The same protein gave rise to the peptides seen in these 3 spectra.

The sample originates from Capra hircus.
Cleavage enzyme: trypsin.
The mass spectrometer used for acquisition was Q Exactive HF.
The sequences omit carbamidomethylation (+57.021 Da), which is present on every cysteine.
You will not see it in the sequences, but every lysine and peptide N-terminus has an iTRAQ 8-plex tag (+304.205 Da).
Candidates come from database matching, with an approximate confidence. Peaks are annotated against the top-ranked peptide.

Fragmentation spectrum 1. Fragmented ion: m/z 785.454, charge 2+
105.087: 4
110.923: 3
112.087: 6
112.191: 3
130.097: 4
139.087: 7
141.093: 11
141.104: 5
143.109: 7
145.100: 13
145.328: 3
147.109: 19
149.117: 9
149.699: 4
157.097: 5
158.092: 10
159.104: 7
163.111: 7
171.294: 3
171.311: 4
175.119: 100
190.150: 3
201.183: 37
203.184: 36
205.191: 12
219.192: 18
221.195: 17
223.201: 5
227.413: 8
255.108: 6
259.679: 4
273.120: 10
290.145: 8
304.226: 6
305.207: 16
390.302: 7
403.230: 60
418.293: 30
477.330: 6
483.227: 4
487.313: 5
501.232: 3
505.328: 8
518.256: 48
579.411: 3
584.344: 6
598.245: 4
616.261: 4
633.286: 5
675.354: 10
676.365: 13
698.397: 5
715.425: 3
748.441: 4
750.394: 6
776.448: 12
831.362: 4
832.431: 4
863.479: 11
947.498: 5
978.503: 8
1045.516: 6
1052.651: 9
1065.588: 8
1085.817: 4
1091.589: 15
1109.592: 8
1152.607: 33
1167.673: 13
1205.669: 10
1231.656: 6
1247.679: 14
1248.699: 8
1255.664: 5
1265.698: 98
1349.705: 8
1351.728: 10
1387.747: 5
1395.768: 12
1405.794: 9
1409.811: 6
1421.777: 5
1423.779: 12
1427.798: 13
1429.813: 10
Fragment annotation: 175.12 = y1 +R; 290.15 = y2 +D; 403.23 = y3 +I; 518.26 = y4 +D; 633.29 = y5 +D; 1065.59 = y6 +K; 1152.61 = y7 +S; 418.29 = b1 +L; 505.33 = b2 +S; 1052.65 = b4 +KD; 1167.67 = b5 +D; 584.34 = b5++; 1395.77 = b7 +ID; 698.40 = b7++; 158.09 = y1-NH3; 273.12 = y2-NH3; 501.23 = y4-NH3; 616.26 = y5-NH3; 487.31 = b2-H2O; 390.30 = a1; 477.33 = a2; 776.45 = prec-H2O++; 750.39 = int SKDD; 112.09 = imm. R-NH3
Candidate: LSKDDIDR - 0.99

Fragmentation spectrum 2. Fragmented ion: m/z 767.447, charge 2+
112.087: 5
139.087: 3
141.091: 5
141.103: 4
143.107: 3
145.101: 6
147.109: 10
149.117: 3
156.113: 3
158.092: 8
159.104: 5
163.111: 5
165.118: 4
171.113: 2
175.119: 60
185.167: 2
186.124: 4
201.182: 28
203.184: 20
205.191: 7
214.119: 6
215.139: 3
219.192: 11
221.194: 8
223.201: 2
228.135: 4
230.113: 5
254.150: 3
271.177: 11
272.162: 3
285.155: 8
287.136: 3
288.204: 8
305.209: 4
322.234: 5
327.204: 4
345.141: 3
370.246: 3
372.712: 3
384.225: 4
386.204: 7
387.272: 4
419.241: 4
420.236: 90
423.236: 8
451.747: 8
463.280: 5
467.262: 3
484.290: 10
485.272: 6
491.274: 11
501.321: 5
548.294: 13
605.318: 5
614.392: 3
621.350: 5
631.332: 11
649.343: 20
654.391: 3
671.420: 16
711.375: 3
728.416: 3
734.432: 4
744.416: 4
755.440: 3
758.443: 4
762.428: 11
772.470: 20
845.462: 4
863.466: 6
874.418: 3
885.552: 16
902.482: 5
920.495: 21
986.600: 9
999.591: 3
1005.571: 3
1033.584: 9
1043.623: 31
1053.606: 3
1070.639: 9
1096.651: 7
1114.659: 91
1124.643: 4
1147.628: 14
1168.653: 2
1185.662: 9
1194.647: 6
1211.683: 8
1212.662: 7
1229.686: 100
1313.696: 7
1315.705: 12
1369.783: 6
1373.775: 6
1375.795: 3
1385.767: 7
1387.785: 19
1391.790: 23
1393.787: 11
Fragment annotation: 175.12 = y1 +R; 288.20 = y2 +L; 387.27 = y3 +V; 501.32 = y4 +N; 614.39 = y5 +L; 671.42 = y6 +G; 772.47 = y7 +T; 885.55 = y8 +I; 986.60 = y9 +T; 1043.62 = y10 +G; 1114.66 = y11 +A; 420.24 = b1 +D; 491.27 = b2 +A; 548.29 = b3 +G; 649.34 = b4 +T; 762.43 = b5 +I; 863.47 = b6 +T; 920.50 = b7 +G; 1033.58 = b8 +L; 1147.63 = b9 +N; 158.09 = y1-NH3; 271.18 = y2-NH3; 370.25 = y3-NH3; 484.29 = y4-NH3; 654.39 = y6-NH3; 755.44 = y7-NH3; 1096.65 = y11-H2O; 631.33 = b4-H2O; 744.42 = b5-H2O; 845.46 = b6-H2O; 902.48 = b7-H2O; 1229.69 = b10-NH3; 463.28 = a2; 621.35 = a4; 734.43 = a5; 758.44 = prec-H2O++; 171.11 = int GL; 186.12 = int NV-CO; 214.12 = int NV; 215.14 = int TI; 228.14 = int LN; 230.11 = int AGT; 254.15 = int GTI-H2O; 272.16 = int GTI; 285.16 = int GLN; 327.20 = int LNV; 384.23 = int GLNV; 386.20 = int TGLN; 112.09 = imm. R-NH3
Candidate: DAGTITGLNVLR - 0.99

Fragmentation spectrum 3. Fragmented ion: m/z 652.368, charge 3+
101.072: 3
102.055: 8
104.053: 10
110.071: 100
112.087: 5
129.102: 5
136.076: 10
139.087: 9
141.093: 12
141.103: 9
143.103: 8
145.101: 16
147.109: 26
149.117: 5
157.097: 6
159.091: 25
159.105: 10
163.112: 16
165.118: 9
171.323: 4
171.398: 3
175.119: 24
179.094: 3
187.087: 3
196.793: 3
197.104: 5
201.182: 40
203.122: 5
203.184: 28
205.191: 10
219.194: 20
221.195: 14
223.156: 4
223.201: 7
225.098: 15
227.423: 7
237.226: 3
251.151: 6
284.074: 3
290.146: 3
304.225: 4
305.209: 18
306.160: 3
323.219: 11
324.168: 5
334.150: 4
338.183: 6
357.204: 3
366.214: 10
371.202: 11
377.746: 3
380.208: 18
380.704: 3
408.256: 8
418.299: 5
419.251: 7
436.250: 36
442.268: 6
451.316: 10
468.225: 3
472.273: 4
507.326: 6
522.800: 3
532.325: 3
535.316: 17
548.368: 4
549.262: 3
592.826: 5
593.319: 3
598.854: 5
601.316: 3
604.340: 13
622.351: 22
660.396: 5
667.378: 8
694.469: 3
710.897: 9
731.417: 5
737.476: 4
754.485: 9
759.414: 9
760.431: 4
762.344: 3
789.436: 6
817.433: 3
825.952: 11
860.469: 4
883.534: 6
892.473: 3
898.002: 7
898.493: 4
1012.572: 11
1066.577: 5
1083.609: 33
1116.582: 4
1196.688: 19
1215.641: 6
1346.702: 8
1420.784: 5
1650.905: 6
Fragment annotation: 175.12 = y1 +R; 754.49 = y3 +FK; 377.75 = y3++; 883.53 = y4 +E; 442.27 = y4++; 1012.57 = y5 +E; 1083.61 = y6 +A; 1196.69 = y7 +L; 598.85 = y7++; 667.38 = y8++ +H; 1420.78 = y9 +S; 710.90 = y9++; 760.43 = y10++ +V; 436.25 = b1 +M; 535.32 = b2 +V; 622.35 = b3 +S; 759.41 = b4 +H; 380.21 = b4++; 472.27 = b6++ +LA; 601.32 = b8++ +EE; 1066.58 = y6-NH3; 604.34 = b3-H2O; 371.20 = b4-H2O++; 408.26 = a1; 507.33 = a2; 731.42 = a4; 197.10 = int SH-CO; 223.16 = int HL-CO; 225.10 = int SH; 251.15 = int HL; 324.17 = int VSH; 338.18 = int SHL; 102.06 = imm. E; 104.05 = imm. M; 110.07 = imm. H; 112.09 = imm. R-NH3
Candidate: MVSHLAEEFKR - 0.99

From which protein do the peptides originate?
Heat shock-related 70 kDa protein 2 (HSPA2, Q9TUG3).

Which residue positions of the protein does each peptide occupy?
DAGTITGLNVLR (161-172), MVSHLAEEFKR (240-250), LSKDDIDR (513-520).

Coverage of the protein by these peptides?
5% of the protein: 31 of 636 residues.